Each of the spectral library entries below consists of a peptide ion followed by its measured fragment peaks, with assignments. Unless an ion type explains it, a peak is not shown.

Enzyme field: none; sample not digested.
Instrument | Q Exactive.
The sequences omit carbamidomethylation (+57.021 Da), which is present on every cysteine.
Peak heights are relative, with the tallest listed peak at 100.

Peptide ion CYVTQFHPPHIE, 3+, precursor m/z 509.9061
148.0606  23 [y1] | 261.1448  16 [y2] |
296.1066  99 [a2] | 324.1012  19 [b2] |
332.1723  7 [int. HPP] | 398.2041  15 [y3] |
423.1703  15 [b3] | 445.2561  14 [int. PPHI] |
495.2561  15 [y4] | 514.2401  8 [int. TQFH] |
553.2751  16 [y9^2] | 592.3103  100 [y5] |
602.8109  15 [y10^2] | 729.3691  7 [y6]
Match confidence: 99%